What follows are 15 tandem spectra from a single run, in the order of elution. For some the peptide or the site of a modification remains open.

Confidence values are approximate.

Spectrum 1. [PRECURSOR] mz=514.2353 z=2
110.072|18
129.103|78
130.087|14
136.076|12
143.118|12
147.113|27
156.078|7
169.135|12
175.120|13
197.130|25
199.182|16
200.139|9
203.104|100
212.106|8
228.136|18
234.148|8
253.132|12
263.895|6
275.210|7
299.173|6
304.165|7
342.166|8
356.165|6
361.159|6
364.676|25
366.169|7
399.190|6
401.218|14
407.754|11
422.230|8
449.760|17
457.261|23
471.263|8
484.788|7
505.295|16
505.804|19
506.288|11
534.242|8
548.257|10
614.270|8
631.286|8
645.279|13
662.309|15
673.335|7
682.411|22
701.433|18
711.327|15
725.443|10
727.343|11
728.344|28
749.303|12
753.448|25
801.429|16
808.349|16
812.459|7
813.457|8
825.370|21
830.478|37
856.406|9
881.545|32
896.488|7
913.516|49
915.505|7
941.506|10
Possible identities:
1. NPANHQYPS (confidence 98%)
Chemical formula: C44H62N14O15
Bonds covered: 5 of 8
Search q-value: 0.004
Fragment matches:
- y2+, 203.104
- y3+, 366.169
- y5+, 631.286
- b2+, 212.106
- b5+, 534.242
- b6+, 662.309
- b7+, 825.370
- y5-NH3+, 614.270
- b6-NH3+, 645.279
- b7-NH3+, 808.349
- PANHQY internal, 711.327
- imm(H), 110.072
- imm(Y), 136.076

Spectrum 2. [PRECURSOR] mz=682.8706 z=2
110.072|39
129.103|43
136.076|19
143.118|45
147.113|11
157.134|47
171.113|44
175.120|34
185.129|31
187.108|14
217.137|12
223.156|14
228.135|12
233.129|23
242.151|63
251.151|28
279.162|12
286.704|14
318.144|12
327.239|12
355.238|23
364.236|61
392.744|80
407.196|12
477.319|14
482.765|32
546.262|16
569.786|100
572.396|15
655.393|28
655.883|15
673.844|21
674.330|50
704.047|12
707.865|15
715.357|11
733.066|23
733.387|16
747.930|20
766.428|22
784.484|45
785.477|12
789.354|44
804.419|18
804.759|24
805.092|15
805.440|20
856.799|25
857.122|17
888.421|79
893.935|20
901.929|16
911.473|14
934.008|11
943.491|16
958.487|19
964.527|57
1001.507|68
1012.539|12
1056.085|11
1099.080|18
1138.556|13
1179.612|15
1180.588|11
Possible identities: unidentified

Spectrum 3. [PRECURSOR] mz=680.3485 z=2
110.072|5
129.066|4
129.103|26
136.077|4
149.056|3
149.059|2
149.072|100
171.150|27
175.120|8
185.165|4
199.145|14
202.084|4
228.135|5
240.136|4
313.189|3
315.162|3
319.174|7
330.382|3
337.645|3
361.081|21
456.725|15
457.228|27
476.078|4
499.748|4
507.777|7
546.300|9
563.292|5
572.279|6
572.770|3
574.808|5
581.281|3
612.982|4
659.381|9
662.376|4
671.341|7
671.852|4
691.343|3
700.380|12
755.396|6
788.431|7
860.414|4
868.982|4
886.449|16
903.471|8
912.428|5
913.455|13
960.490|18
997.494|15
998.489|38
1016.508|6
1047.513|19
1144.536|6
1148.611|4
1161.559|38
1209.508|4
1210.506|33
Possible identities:
1. VVNSGDELNIGSR (confidence 99%)
Chemical formula: C55H94N18O22
Bonds covered: 9 of 12
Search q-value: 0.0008
Fragment matches:
- y1+, 175.120
- y3+, 319.174
- y5+, 546.300
- y6+, 659.381
- y7+, 788.431
- y8+, 903.471
- y9+, 960.490
- y10+, 1047.513
- y11+, 1161.559
- y11++, 581.281
- b2+, 199.145
- b3+, 313.189
- b6+, 572.279
- y11-NH3+, 1144.536
- y11-NH3++, 572.770
- a2+, 171.150
- precursor-H2O++, 671.341

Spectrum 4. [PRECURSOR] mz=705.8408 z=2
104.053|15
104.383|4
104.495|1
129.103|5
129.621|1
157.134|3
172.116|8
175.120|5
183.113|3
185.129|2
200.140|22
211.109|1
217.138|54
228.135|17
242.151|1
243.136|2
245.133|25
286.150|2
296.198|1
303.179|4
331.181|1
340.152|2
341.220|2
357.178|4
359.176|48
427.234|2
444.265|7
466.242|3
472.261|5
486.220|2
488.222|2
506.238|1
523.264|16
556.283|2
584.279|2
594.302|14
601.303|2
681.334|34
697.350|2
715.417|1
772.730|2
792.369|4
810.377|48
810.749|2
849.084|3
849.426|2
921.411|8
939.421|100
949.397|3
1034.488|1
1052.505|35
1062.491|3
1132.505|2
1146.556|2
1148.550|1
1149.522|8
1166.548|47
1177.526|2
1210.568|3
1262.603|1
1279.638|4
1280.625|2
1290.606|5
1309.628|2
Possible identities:
1. MLNIEESAGYQR (confidence 99%)
Chemical formula: C59H95N17O21S
Bonds covered: 11 of 11
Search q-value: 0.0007
Fragment matches:
- y1+, 175.120
- y2+, 303.179
- y3+, 466.242
- y4+, 523.264
- y5+, 594.302
- y6+, 681.334
- y7+, 810.377
- y8+, 939.421
- y9+, 1052.505
- y10+, 1166.548
- y11+, 1279.638
- b2+, 245.133
- b3+, 359.176
- b4+, 472.261
- b5+, 601.303
- y2-NH3+, 286.150
- y4-NH3+, 506.238
- y7-H2O+, 792.369
- y8-H2O+, 921.411
- y9-H2O+, 1034.488
- y10-NH3+, 1149.522
- y11-NH3+, 1262.603
- b5-NH3+, 584.279
- a2+, 217.138
- a3+, 331.181
- a4+, 444.265
- LN-CO internal, 200.140
- LN internal, 228.135
- IE internal, 243.136
- LNI internal, 341.220
- NIE internal, 357.178
- NIEE internal, 486.220
- imm(M), 104.053

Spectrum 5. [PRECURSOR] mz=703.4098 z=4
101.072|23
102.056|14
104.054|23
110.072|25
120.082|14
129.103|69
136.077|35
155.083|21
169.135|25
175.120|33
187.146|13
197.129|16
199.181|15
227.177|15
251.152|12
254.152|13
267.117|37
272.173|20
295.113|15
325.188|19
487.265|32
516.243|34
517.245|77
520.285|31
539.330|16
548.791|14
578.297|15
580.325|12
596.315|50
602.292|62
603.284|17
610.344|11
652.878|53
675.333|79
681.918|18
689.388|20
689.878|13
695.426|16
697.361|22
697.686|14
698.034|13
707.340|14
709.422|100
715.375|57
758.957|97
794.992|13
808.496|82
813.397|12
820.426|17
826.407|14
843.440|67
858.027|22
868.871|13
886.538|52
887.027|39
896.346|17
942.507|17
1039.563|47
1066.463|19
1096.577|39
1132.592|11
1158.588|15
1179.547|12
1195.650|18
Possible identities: no reliable match

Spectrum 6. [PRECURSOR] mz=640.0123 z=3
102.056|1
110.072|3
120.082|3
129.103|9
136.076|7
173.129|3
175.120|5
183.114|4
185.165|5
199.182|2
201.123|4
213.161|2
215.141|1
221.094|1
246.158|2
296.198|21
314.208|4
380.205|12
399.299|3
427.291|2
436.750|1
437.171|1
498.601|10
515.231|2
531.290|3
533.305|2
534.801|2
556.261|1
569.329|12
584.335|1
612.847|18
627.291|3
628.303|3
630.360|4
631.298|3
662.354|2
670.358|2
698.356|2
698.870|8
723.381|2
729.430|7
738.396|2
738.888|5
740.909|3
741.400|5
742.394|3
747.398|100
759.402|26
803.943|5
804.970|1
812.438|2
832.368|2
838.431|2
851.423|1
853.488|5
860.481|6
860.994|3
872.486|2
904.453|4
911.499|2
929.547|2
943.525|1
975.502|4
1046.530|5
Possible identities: no reliable match

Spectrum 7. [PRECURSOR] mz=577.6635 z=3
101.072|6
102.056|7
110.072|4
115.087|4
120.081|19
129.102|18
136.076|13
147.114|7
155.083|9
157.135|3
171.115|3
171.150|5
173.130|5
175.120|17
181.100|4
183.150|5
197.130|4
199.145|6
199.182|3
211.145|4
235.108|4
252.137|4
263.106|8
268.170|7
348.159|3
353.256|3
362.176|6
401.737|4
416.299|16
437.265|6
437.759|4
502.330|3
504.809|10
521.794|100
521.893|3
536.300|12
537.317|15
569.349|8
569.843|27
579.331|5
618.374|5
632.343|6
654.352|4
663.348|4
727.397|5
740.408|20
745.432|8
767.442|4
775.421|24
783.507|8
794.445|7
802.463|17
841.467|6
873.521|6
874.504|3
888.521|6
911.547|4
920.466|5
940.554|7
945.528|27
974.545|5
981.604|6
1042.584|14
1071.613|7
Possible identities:
1. FDVLLAPTAPSPAFKR selected as M+1 (confidence 85%)
Chemical formula: C82H128N20O21
Bonds covered: 7 of 15
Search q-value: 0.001
Fragment matches:
- y1+, 175.120
- y5+, 618.374
- y7+, 802.463
- y7++, 401.737
- y9+, 974.545
- y10+, 1071.613
- y10++, 536.300
- b2+, 263.106
- b3+, 362.176
- a2+, 235.108
- imm(F), 120.081

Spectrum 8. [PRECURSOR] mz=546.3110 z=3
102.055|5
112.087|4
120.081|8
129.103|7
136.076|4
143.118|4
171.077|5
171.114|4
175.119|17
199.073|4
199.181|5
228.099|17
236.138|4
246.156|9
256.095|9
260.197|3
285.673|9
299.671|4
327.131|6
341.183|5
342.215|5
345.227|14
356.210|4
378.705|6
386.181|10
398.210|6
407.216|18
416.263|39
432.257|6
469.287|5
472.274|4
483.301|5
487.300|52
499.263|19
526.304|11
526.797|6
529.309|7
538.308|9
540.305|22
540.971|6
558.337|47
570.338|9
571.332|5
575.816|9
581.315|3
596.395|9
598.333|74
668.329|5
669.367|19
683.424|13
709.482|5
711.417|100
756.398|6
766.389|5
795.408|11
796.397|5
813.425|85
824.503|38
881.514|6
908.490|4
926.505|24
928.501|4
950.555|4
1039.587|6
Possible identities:
1. DNRLVLLGSE[Dehydrated]AAAVAR (confidence 65%)
2. DNRLVLLGS[Dehydrated]EAAAVAR (confidence 25%)
Localization is not certain.
Fragment matches (best match):
- y1+, 175.119
- y2+, 246.156
- y3+, 345.227
- y4+, 416.263
- y5+, 487.300
- y6+, 558.337
- y7+, 669.367
- y8+, 756.398
- y8++, 378.705
- y9+, 813.425
- y9++, 407.216
- y10+, 926.505
- y11+, 1039.587
- b3+, 386.181
- b4+, 499.263
- b5+, 598.333
- b5++, 299.671
- b6+, 711.417
- b6++, 356.210
- b7+, 824.503
- b8+, 881.514
- b10++, 540.305
- b11++, 575.816
- y9-H2O+, 795.408
- y9-NH3+, 796.397
- y9-H2O++, 398.210
- y10-H2O+, 908.490
- b8-H2O++, 432.257
- b9-H2O+, 950.555
- a5+, 570.338
- a6+, 683.424
- LG-CO internal, 143.118
- SE[Dehydrated]-CO internal, 171.077
- LG internal, 171.114
- SE[Dehydrated] internal, 199.073
- GSE[Dehydrated] internal, 256.095
- GSE[Dehydrated]A internal, 327.131
- NRLV internal, 483.301
- imm(R-NH3), 112.087

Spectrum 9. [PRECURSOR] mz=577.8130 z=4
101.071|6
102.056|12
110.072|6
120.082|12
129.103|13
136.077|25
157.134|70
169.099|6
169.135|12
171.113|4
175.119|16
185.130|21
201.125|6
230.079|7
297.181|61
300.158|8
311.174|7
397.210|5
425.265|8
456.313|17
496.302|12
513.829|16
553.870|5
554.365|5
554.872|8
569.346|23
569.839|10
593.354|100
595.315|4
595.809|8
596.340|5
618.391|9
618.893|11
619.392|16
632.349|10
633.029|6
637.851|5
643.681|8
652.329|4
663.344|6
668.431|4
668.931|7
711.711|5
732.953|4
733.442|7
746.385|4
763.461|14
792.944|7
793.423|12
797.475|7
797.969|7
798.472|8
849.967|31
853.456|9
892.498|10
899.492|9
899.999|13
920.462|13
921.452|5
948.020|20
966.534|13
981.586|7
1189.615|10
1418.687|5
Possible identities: no reliable match

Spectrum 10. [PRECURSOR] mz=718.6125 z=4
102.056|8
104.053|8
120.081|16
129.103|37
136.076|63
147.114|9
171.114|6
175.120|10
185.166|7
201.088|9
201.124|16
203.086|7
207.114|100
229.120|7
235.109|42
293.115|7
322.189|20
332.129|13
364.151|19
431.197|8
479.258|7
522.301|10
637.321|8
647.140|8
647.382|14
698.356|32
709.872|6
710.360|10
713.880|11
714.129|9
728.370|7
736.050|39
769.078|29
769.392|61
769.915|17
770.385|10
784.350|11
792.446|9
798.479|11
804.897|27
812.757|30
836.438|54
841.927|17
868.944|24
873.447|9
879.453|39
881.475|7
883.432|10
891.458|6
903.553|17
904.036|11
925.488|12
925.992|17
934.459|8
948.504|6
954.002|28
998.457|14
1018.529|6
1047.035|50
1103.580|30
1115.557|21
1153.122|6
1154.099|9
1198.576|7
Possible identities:
1. AYEAMVLGEGLKAPSAM[Oxidation]QALEEAYRR selected as M+1 (confidence 85%)
Chemical formula: C124H200N34O40S2
Bonds covered: 13 of 25
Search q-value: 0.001
Fragment matches:
- y1+, 175.120
- y13++, 769.392
- y14++, 804.897
- y15++, 868.944
- y16++, 925.488
- y17++, 954.002
- y18++, 1018.529
- y19++, 1047.035
- y19+++, 698.356
- y20++, 1103.580
- y20+++, 736.050
- y21++, 1153.122
- y21+++, 769.078
- y22+++, 812.757
- y23+++, 836.438
- y24+++, 879.453
- b2+, 235.109
- b3+, 364.151
- a2+, 207.114
- LG internal, 171.114
- EA internal, 201.088
- AM internal, 203.086
- YE internal, 293.115
- EAM internal, 332.129
- EAMV internal, 431.197
- imm(E), 102.056
- imm(M), 104.053
- imm(Y), 136.076
- y16++ isotope, 925.992

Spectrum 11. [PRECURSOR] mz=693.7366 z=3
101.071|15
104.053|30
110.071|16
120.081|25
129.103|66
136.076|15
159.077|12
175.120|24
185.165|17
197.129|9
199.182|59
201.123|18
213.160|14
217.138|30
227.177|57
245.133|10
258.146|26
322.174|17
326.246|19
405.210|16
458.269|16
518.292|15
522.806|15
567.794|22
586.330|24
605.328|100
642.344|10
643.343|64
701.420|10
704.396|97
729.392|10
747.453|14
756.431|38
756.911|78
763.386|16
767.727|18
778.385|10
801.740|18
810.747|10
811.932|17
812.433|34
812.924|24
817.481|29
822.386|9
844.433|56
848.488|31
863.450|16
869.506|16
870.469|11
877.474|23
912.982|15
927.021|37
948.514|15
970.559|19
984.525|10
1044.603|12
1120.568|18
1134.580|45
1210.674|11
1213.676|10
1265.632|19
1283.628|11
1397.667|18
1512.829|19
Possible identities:
1. LLVIQPW[Oxidation]DKTILPEIER (confidence 65%)
2. LLVIQP[Oxidation]WDKTILPEIER (confidence 5%)
Localization is not certain.
Fragment matches (best match):
- y1+, 175.120
- y5+, 643.343
- y5++, 322.174
- y6+, 756.431
- y7+, 869.506
- y8+, 970.559
- y10+, 1213.676
- y12+, 1512.829
- y12++, 756.911
- y14++, 877.474
- y15++, 927.021
- b2+, 227.177
- b3+, 326.246
- b10+, 1210.674
- y13-H2O++, 811.932
- y13-NH3++, 812.433
- b7-H2O+, 848.488
- a2+, 199.182
- imm(Q), 101.071

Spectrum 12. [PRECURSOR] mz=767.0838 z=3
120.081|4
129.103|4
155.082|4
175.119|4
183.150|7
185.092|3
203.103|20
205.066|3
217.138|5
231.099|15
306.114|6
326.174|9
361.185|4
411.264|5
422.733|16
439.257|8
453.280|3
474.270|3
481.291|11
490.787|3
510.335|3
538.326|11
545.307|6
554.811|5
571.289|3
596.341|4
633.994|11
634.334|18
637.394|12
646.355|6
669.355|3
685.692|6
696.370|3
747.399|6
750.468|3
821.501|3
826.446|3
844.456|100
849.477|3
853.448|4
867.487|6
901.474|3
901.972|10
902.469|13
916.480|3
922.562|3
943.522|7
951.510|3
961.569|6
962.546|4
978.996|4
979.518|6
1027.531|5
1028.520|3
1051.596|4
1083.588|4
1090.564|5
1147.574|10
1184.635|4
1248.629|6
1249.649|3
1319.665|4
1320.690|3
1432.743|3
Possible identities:
1. TEPVD[Methyl]LVVLATGM[Oxidation]VPTTAIGER (confidence 85%)
Chemical formula: C100H171N25O34S
Bonds covered: 15 of 21
Fragment matches:
- y1+, 175.119
- y3+, 361.185
- y4+, 474.270
- y5+, 545.307
- y6+, 646.355
- y7+, 747.399
- y8+, 844.456
- y8++, 422.733
- y9+, 943.522
- y10+, 1090.564
- y11+, 1147.574
- y12+, 1248.629
- y13+, 1319.665
- y14+, 1432.743
- b2+, 231.099
- b6+, 669.355
- b8+, 867.487
- b10+, 1051.596
- y8-H2O+, 826.446
- y11-CH4SO+, 1083.588
- y12-CH4SO+, 1184.635
- b8-H2O+, 849.477
- b9-H2O+, 962.546
- a2+, 203.103
- GM[Oxidation] internal, 205.066
- TGM[Oxidation] internal, 306.114
- EPV internal, 326.174
- PVD[Methyl]L internal, 439.257
- PVD[Methyl]LV internal, 538.326
- PVD[Methyl]LVV internal, 637.394

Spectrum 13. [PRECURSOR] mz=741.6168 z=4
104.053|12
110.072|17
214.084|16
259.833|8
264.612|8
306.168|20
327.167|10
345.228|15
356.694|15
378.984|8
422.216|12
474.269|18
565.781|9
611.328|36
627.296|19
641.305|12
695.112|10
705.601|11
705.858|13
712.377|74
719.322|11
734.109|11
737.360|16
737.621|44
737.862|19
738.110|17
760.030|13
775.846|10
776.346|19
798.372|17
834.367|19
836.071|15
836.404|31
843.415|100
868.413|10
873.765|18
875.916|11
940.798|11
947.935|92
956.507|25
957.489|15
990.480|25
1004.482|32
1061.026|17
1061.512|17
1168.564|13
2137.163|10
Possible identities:
1. GSSLLIDSYVAHVGDDINLIMTHELGR + a potassium ion in place of a proton (+37.956 Da) (site open) (confidence 40%)
Fragment matches:
- y3+, 345.228
- y4+, 474.269
- y5+, 611.328
- y5++, 306.168
- y6+, 712.377
- y6++, 356.694
- y7+, 843.415
- y7++, 422.216
- y8+, 956.507
- y21+++, 798.372
- y22+++, 836.071
- y23+++, 873.765
- y25++++, 705.601
- b12++, 641.305
- b16++, 834.367
- b18++, 947.935
- b19++, 1004.482
- b20++, 1061.026
- b3-H2O+, 214.084
- b4-H2O+, 327.167
- b22-NH3++, 1168.564
- precursor-NH3++++, 737.360
- imm(M), 104.053
- imm(H), 110.072
- y25++++ isotope, 705.858
- y22+++ isotope, 836.404

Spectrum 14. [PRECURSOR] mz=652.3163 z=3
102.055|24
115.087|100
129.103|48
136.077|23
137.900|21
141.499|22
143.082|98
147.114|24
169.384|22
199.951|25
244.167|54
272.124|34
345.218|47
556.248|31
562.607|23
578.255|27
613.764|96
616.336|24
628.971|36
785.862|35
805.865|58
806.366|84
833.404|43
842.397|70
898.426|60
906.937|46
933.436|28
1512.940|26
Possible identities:
1. AAELLMLMAEDLGVDTPK, carrying a potassium ion in place of a proton (+37.956 Da) at an undetermined site (confidence 40%)
Fragment matches:
- y1+, 147.114
- y2+, 244.167
- y3+, 345.218
- y6+, 616.336
- y14++, 785.862
- y15++, 842.397
- y16++, 906.937
- b2+, 143.082
- b3+, 272.124
- y1-H2O+, 129.103
- y15-H2O++, 833.404
- y16-NH3++, 898.426
- y17-H2O++, 933.436
- a2+, 115.087
- imm(E), 102.055

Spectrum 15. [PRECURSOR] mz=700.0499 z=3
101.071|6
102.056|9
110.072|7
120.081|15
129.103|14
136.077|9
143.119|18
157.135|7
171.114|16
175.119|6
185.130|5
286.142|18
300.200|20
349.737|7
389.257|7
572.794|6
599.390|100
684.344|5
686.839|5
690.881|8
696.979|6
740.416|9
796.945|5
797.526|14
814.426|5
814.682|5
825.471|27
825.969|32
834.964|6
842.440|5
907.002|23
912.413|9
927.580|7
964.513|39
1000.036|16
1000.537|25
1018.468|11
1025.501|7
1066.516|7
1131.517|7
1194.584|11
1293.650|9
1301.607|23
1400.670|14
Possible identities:
1. VADYGIVGDLFEVVPLLTR + a sodium ion in place of a proton (+21.982 Da) (site open) (confidence 90%)
Fragment matches:
- y1+, 175.119
- y3+, 389.257
- y5+, 599.390
- y5++, 300.200
- y6++, 349.737
- y7+, 797.526
- y12++, 690.881
- y13++, 740.416
- y15++, 825.471
- y16++, 907.002
- y17++, 964.513
- y18++, 1000.036
- b2+, 171.114
- b3+, 286.142
- b9+, 912.413
- b10+, 1025.501
- b12+, 1301.607
- b13+, 1400.670
- a2+, 143.119
- imm(E), 102.056
- imm(F), 120.081
- imm(Y), 136.077
- y15++ isotope, 825.969
- y18++ isotope, 1000.537

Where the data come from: The sample under study is from Desulfofundulus sp. TPOSR. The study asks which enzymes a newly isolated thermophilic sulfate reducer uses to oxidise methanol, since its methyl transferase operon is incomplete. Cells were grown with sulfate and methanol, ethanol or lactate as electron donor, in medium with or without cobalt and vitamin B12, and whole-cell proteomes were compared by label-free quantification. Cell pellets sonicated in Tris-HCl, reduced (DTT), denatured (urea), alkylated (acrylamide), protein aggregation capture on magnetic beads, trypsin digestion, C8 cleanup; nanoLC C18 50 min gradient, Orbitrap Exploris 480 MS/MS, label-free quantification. Experimental condition: strain: TPOSR (DSM 110707); genome: GCF_011393055.1; material: cells; treatment: lactate (20 mM) as electron donor; time: mid-exponential phase. Enzyme: trypsin. The fragmentation method was HCD, and the measurements were made on Orbitrap Exploris 480.